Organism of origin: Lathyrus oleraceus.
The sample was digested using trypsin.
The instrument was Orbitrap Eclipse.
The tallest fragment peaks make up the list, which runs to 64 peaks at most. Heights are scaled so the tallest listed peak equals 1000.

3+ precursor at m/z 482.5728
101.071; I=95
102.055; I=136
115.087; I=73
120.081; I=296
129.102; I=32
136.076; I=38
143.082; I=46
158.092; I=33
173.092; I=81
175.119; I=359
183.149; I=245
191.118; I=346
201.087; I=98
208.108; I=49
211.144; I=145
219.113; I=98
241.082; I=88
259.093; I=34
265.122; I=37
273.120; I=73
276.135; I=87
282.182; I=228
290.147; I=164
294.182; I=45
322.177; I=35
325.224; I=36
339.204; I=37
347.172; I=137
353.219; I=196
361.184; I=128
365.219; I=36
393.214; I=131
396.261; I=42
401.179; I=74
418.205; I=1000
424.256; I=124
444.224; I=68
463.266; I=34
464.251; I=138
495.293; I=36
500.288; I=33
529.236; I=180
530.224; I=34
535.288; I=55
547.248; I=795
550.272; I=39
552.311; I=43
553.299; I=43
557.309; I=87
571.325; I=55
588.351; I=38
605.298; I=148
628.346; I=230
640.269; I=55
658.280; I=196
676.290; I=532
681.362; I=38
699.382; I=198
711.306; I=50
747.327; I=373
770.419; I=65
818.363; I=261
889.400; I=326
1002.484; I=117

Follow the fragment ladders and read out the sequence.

The precursor appears at m/z 482.5728 with charge 3+; its neutral mass is 1444.697 Da.

Start at 19.018 (water plus a proton) and follow the y series from the C-terminus:
y1 175.119: +156.101 = R
y2 290.147: +115.028 = D
y3 361.184: +71.037 = A
y4 418.205: +57.021 = G
y5 547.248: +129.043 = E
y6 676.290: +129.042 = E
y7 747.327: +71.037 = A
y8 818.363: +71.036 = A
y9 889.400: +71.037 = A
y10 1002.484: +113.084 = L/I
Subtract the last y ion from the whole peptide (MH+): 443.22 = residues left unassigned

The b-ion series, read from the N-terminus, with a start of 1.007 (one proton):
b2 219.113: +218.106 = a gap that could be A + F
b3 347.172: +128.059 = Q
b4 444.224: +97.052 = P
b5 557.309: +113.085 = L/I
b6 628.346: +71.037 = A
b7 699.382: +71.036 = A
b8 770.419: +71.037 = A

What the steps support is [218.106]QPLAAAEEGADR; they leave the rest open. L stands for leucine or isoleucine, which have the same mass.

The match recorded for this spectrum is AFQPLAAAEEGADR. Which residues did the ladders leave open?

218.106 Da is AF, whose residues add up to 218.106.
Peptide mass: 1444.695 Da (calculated).

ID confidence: almost certain, 99%
Matched peaks: 101.07 imm Q | 102.06 imm E | 115.09 int. AA-CO | 120.08 imm F | 143.08 int. AA | 158.09 y(1)-NH3 | 173.09 int. AE-CO | 175.12 y(1) | 183.15 int. PL-CO | 191.12 a(2) | 201.09 int. AE | 211.14 int. PL | 219.11 b(2) | 241.08 int. EE-H2O | 259.09 int. EE | 265.12 y(5)-H2O(2+) | 273.12 y(2)-NH3 | 276.14 int. FQ | 282.18 int. PLA | 290.15 y(2) | 339.20 int. QPL | 347.17 b(3) | 353.22 int. PLAA | 361.18 y(3) | 401.18 y(4)-NH3 | 418.21 y(4) | 424.26 int. PLAAA | 444.22 b(4) | 529.24 y(5)-H2O | 530.22 y(5)-NH3 | 547.25 y(5) | 550.27 y(11)(2+) | 553.30 int. PLAAAE | 557.31 b(5) | 605.30 y(12)-H2O(2+) | 628.35 b(6) | 658.28 y(6)-H2O | 676.29 y(6) | 699.38 b(7) | 747.33 y(7) | 770.42 b(8) | 818.36 y(8) | 889.40 y(9) | 1002.48 y(10)